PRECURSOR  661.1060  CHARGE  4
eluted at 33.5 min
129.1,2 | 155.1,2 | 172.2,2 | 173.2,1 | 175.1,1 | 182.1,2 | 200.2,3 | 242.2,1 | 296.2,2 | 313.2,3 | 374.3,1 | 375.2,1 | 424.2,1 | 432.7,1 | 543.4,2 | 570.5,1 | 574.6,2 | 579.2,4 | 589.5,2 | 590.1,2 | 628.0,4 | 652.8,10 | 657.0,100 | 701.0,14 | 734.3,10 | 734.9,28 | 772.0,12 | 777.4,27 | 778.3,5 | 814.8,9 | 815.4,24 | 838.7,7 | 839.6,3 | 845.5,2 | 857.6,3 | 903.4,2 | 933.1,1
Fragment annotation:
* 777.4 = y20+++
* 701.0 = b13++ or y18+++
* 814.8 = y21+++
* 838.7 = y22+++
* 857.6 = y7
* 200.2 = b2
* 313.2 = b3
* 172.2 = a2
First choice: QALQTSQAERDTARLDKELLAQR (very likely)
Modifications: none; Chemical formula: C109H189N37O39; Calculated monoisotopic mass: 2640.3943 Da; Intensity explained: 23%; Backbone bonds with an ion: 4 of 22; Residues the ladder does not order: Q4-D16, K17-R23

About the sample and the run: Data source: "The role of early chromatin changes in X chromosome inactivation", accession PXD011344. The sample originates from Mus musculus. Conditions of this sample: strain: TX1072 female embryonic stem cell line or derived clone; material: embryonic stem cell nuclear extract; extract: anti-FLAG immunoprecipitation, on-bead digest. Proteolysis was carried out with trypsin. Spectra from Orbitrap Fusion, fragmentation method HCD. Expect fragment mass errors of up to 0.5 m/z.